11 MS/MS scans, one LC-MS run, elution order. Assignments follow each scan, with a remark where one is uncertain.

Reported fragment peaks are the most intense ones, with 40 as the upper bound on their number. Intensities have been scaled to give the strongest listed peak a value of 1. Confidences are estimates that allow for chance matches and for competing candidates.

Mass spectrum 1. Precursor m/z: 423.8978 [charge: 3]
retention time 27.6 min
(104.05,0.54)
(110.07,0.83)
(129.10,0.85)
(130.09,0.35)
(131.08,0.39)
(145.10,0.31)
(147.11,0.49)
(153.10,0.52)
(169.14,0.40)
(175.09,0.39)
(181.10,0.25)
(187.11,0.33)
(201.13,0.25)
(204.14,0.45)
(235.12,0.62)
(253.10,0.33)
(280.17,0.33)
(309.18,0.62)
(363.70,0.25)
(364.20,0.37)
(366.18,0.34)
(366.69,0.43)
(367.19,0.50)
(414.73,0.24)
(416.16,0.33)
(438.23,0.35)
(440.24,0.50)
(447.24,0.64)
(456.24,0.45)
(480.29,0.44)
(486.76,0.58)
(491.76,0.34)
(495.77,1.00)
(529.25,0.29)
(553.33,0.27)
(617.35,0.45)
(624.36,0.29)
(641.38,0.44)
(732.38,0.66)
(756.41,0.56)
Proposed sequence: RMATDAAIAHGR (0.60) / another sequence or form (0.40)
Marked peaks:
| m/z | ion |
|---|---|
| 440.24 | y4 |
| 553.33 | y5 |
| 624.36 | y6 |
| 456.24 | y9^2 |
| 491.76 | y10^2 |
| 447.24 | y9-H2O^2 |
| 104.05 | M immonium |
| 110.07 | H immonium |

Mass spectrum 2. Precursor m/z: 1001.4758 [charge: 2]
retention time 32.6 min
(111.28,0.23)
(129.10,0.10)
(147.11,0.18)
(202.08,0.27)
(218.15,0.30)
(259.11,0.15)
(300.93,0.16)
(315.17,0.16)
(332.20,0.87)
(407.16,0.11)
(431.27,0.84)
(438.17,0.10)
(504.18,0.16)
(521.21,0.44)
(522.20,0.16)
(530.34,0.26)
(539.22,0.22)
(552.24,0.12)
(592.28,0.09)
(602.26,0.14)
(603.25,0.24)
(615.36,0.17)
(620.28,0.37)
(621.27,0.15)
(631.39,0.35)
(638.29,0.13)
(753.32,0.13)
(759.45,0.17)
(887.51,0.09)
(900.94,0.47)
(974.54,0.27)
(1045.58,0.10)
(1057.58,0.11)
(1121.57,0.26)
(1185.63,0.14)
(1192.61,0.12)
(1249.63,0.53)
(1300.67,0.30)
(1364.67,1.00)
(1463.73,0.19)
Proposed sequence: NSGYTVDGAM(+31.99)SQQTVVNAK (0.85) / another sequence or form (0.15)
Chemical formula: C81H132N24O33S
Marked peaks:
| m/z | ion |
|---|---|
| 147.11 | y1 |
| 218.15 | y2 |
| 332.20 | y3 |
| 431.27 | y4 |
| 530.34 | y5 |
| 631.39 | y6 |
| 759.45 | y7 |
| 887.51 | y8 |
| 974.54 | y9 |
| 900.94 | y17^2 |
| 202.08 | b2 |
| 259.11 | b3 |
| 129.10 | y1-H2O |
| 315.17 | y3-NH3 |

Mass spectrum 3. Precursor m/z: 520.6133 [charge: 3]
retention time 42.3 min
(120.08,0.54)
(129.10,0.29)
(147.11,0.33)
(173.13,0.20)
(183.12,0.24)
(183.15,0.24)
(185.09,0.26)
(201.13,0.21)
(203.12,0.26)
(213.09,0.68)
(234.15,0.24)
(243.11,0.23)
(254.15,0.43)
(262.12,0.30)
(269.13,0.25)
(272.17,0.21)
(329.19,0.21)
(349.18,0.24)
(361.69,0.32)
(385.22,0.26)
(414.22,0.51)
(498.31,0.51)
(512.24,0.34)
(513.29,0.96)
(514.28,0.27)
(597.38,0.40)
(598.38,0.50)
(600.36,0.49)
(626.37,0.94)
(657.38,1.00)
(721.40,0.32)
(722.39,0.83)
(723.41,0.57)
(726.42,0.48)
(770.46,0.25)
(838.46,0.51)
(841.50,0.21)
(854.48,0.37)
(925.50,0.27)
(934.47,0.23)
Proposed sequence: RQEVLPDPIYN(+0.98)SK (0.99)
Chemical formula: C69H110N18O23
Taxon: Leuconostoc gelidum
Marked peaks:
| m/z | ion |
|---|---|
| 147.11 | y1 |
| 234.15 | y2 |
| 349.18 | y3 |
| 512.24 | y4 |
| 722.39 | y6 |
| 361.69 | y6^2 |
| 934.47 | y8 |
| 414.22 | b3 |
| 513.29 | b4 |
| 626.37 | b5 |
| 723.41 | b6 |
| 838.46 | b7 |
| 129.10 | y1-H2O |
| 598.38 | a5 |

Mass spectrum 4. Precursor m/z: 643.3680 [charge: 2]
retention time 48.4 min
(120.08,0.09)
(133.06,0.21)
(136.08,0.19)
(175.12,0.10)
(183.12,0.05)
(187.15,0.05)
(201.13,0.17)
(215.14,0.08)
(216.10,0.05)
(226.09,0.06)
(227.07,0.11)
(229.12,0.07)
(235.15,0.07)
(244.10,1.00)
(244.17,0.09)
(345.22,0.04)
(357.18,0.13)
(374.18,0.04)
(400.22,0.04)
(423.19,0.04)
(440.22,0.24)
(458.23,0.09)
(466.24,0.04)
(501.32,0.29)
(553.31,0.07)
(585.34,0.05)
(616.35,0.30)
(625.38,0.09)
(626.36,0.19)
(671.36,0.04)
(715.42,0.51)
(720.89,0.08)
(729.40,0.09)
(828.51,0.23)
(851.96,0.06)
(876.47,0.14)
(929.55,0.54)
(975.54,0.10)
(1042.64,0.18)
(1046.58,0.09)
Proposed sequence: DQITIVN(+0.98)NVIR (0.95)
Chemical formula: C55H96N16O19
Marked peaks:
| m/z | ion |
|---|---|
| 175.12 | y1 |
| 501.32 | y4 |
| 616.35 | y5 |
| 715.42 | y6 |
| 828.51 | y7 |
| 929.55 | y8 |
| 1042.64 | y9 |
| 244.10 | b2 |
| 357.18 | b3 |
| 458.23 | b4 |
| 226.09 | b2-H2O |
| 227.07 | b2-NH3 |
| 440.22 | b4-H2O |
| 553.31 | b5-H2O |
| 216.10 | a2 |
| 187.15 | internal-IT-CO |
| 215.14 | internal-IT |

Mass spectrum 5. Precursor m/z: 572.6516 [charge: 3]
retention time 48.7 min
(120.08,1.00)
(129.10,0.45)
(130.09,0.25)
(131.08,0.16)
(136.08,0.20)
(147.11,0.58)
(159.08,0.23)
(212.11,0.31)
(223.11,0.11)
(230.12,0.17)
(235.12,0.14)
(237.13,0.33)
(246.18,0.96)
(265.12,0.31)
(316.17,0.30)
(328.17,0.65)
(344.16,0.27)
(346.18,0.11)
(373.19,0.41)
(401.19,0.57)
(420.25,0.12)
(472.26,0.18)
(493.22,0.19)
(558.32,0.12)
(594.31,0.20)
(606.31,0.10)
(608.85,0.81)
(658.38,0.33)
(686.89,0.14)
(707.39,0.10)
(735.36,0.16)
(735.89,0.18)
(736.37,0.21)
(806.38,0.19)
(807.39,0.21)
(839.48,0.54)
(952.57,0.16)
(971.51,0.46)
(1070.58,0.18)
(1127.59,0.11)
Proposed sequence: FN(-17.03)VGVTYLPRPQDVK (0.70) / another sequence or form (0.30)
Marked peaks:
| m/z | ion |
|---|---|
| 147.11 | y1 |
| 246.18 | y2 |
| 839.48 | y7 |
| 420.25 | y7^2 |
| 952.57 | y8 |
| 558.32 | y9^2 |
| 608.85 | y10^2 |
| 658.38 | y11^2 |
| 686.89 | y12^2 |
| 344.16 | b3 |
| 401.19 | b4 |
| 735.89 | b13^2 |
| 129.10 | y1-H2O |
| 130.09 | y1-NH3 |
| 316.17 | a3 |
| 373.19 | a4 |
| 237.13 | internal-TY-CO |
| 265.12 | internal-TY |
| 594.31 | internal-PRPQD |
| 120.08 | F immonium |
| 136.08 | Y immonium |

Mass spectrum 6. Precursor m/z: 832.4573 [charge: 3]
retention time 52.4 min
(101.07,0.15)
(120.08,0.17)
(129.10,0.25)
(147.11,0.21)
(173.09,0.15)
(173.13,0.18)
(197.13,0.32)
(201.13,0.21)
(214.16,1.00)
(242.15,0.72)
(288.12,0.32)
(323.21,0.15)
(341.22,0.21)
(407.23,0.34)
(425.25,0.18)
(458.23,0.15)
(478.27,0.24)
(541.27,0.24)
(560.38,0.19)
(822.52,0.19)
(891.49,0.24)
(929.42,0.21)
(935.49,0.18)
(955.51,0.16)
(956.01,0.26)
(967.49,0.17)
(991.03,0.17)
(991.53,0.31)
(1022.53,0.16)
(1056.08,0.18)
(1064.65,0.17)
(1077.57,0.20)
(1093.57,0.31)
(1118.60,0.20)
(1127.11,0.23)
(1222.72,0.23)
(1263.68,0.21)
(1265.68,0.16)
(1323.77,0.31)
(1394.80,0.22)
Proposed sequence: QIVTAASDGANAATSAELYVTALKK isolated at M+2 (0.90)
Chemical formula: C108H181N29O38
Marked peaks:
| m/z | ion |
|---|---|
| 147.11 | y1 |
| 560.38 | y5 |
| 822.52 | y7 |
| 1064.65 | y9 |
| 1222.72 | y11 |
| 1323.77 | y12 |
| 1394.80 | y13 |
| 955.51 | y19^2 |
| 991.03 | y20^2 |
| 242.15 | b2 |
| 341.22 | b3 |
| 129.10 | y1-H2O |
| 323.21 | b3-H2O |
| 425.25 | b4-NH3 |
| 101.07 | a1 |
| 214.16 | a2 |
| 173.09 | internal-TA |
| 173.13 | internal-VT-CO |
| 201.13 | internal-VT |
| 288.12 | internal-SAE |
| 956.01 | y19^2 iso1 |
| 991.53 | y20^2 iso1 |

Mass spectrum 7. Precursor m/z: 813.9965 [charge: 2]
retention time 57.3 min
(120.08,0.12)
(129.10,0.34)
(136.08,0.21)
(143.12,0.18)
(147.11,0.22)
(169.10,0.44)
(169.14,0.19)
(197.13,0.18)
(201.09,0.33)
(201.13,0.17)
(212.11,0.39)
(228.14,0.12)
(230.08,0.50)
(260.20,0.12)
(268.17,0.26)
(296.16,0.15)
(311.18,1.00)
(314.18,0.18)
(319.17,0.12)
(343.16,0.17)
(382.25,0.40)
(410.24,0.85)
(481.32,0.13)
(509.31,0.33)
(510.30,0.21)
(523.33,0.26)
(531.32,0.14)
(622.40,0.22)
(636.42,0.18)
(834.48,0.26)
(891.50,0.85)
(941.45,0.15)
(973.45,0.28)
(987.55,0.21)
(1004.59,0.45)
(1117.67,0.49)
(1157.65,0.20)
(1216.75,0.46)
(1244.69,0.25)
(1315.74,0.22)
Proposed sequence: VPNVVLLGPQVSYLK isolated at M+1 (0.99)
Chemical formula: C77H128N18O20
Taxon: Leuconostoc gasicomitatum
Marked peaks:
| m/z | ion |
|---|---|
| 147.11 | y1 |
| 260.20 | y2 |
| 510.30 | y4 |
| 834.48 | y7 |
| 891.50 | y8 |
| 1004.59 | y9 |
| 1117.67 | y10 |
| 1216.75 | y11 |
| 197.13 | b2 |
| 311.18 | b3 |
| 410.24 | b4 |
| 509.31 | b5 |
| 622.40 | b6 |
| 129.10 | y1-H2O |
| 169.14 | a2 |
| 382.25 | a4 |
| 481.32 | a5 |
| 212.11 | internal-PN |
| 228.14 | internal-QV |
| 268.17 | internal-LGP |
| 523.33 | internal-PNVVL |
| 636.42 | internal-PNVVLL |
| 136.08 | Y immonium |

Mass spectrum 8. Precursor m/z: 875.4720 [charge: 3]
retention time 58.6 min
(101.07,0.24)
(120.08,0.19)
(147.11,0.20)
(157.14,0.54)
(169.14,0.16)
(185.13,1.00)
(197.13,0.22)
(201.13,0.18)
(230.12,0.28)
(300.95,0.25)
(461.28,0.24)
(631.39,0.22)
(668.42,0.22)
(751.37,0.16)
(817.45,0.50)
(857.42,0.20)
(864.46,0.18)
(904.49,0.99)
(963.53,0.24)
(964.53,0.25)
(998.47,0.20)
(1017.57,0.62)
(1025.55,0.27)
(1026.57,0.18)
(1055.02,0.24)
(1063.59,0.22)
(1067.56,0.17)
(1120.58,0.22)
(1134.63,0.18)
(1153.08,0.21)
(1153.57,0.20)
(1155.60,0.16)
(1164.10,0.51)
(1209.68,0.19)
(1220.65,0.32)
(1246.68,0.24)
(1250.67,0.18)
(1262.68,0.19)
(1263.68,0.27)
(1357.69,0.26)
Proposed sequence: LALSND(-18.01)GISHFIQTQLSGEGLSNIK (0.20) / LALSNDGIS(-18.01)HFIQTQLSGEGLSNIK (0.10) / another sequence or form (0.70)
Localization is not certain.
Marked peaks for the first candidate:
| m/z | ion |
|---|---|
| 147.11 | y1 |
| 461.28 | y4 |
| 631.39 | y6 |
| 817.45 | y8 |
| 904.49 | y9 |
| 1017.57 | y10 |
| 1246.68 | y12 |
| 1120.58 | y21^2 |
| 1164.10 | y22^2 |
| 1220.65 | y23^2 |
| 185.13 | b2 |
| 1250.67 | b12 |
| 1155.60 | y22-NH3^2 |
| 157.14 | a2 |
| 201.13 | internal-LS |
| 230.12 | internal-QT |
| 101.07 | Q immonium |
| 120.08 | F immonium |

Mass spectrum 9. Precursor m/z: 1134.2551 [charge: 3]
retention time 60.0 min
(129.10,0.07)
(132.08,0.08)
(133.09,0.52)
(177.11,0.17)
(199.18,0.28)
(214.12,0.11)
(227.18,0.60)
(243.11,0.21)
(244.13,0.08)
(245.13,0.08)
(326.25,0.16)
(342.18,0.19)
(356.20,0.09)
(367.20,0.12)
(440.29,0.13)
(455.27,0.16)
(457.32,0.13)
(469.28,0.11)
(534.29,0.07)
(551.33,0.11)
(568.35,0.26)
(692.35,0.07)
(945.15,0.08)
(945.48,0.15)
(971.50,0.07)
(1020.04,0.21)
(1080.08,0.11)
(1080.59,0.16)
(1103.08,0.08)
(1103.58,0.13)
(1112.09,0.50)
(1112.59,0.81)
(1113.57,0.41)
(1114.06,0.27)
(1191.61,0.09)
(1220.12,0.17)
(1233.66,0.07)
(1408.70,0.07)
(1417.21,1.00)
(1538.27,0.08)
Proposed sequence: ILVNQPD(-18.01)SIGGVGDIYTDAMRPSLTLGTGSWGK (0.25) / ILVNQPDS(-18.01)IGGVGDIYTDAMRPSLTLGTGSWGK (0.15) / another sequence or form (0.60)
Localization is not certain.
Marked peaks for the first candidate:
| m/z | ion |
|---|---|
| 692.35 | y7 |
| 1113.57 | y21^2 |
| 1220.12 | y24^2 |
| 1417.21 | y28^2 |
| 1538.27 | y30^2 |
| 227.18 | b2 |
| 326.25 | b3 |
| 440.29 | b4 |
| 568.35 | b5 |
| 1191.61 | b23^2 |
| 129.10 | y1-H2O |
| 1408.70 | y28-NH3^2 |
| 551.33 | b5-NH3 |
| 199.18 | a2 |
| 214.12 | internal-VN |
| 342.18 | internal-VNQ |
| 455.27 | internal-LVNQ |

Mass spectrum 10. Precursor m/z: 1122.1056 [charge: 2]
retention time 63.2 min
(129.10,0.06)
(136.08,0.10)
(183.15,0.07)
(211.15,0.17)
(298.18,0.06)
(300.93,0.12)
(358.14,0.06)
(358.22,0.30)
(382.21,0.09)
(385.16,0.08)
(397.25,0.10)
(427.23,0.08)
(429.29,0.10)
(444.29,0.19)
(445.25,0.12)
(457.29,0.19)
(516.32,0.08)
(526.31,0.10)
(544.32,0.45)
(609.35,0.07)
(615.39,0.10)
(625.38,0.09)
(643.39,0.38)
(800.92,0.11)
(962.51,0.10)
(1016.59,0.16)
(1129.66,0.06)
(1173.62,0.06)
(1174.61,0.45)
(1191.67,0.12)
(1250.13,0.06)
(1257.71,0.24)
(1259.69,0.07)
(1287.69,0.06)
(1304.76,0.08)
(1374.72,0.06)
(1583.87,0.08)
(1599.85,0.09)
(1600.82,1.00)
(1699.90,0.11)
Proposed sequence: VSPLFVPESIPN(+0.98)MVSGNVSLR (0.80) / VSPLFVPESIPNMVSGN(+0.98)VSLR (0.05) / another sequence or form (0.15)
Localization is not certain.
Marked peaks for the first candidate:
| m/z | ion |
|---|---|
| 1174.61 | y11 |
| 1287.69 | y12 |
| 1374.72 | y13 |
| 1600.82 | y15 |
| 800.92 | y15^2 |
| 1699.90 | y16 |
| 397.25 | b4 |
| 544.32 | b5 |
| 643.39 | b6 |
| 358.22 | y3-NH3 |
| 457.29 | y4-NH3 |
| 526.31 | b5-H2O |
| 625.38 | b6-H2O |
| 516.32 | a5 |
| 615.39 | a6 |
| 183.15 | internal-PL-CO |
| 211.15 | internal-PL |
| 298.18 | internal-SPL |
| 445.25 | internal-SPLF |

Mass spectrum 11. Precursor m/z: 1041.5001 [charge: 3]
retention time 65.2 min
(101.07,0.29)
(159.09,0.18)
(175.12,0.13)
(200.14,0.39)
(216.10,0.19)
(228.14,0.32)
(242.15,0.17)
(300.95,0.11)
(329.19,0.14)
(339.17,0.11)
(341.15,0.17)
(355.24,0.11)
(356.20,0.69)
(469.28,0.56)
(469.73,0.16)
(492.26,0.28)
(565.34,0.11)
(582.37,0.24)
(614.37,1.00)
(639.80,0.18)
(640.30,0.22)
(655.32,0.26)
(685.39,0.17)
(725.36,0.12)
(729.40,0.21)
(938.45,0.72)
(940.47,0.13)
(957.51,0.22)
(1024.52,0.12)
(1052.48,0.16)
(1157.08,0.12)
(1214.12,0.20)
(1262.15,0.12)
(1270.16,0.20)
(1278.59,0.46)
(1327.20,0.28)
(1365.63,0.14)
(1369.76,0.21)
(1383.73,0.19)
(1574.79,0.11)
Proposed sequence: SQLDNLAWLGLDWDESPENPGEYGPYR isolated at M+1 (0.75) / SQLDN(+0.98)LAWLGLDWDESPENPGEYGPYR (0.15)
A deamidated peptide is hard to tell from a heavier isotope of the unmodified one.
Taxon: Leuconostoc gasicomitatum
Marked peaks for the first candidate:
| m/z | ion |
|---|---|
| 175.12 | y1 |
| 492.26 | y4 |
| 655.32 | y5 |
| 938.45 | y8 |
| 469.73 | y8^2 |
| 1052.48 | y9 |
| 1278.59 | y11 |
| 639.80 | y11^2 |
| 1365.63 | y12 |
| 216.10 | b2 |
| 329.19 | b3 |
| 725.36 | b7-NH3 |
| 1024.52 | b9-NH3 |
| 341.15 | internal-PEN |
| 101.07 | Q immonium |
| 159.09 | W immonium |
| 640.30 | y11^2 iso1 |

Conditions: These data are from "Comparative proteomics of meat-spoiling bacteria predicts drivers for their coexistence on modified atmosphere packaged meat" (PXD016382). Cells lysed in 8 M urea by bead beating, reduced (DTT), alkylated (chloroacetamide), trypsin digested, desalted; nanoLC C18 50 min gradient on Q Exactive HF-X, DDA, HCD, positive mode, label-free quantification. Experimental condition: material: bacterial cells; medium: meat simulation medium; time: exponential growth phase. Protease used: trypsin. Spectra from Q Exactive HF-X, fragmentation method HCD.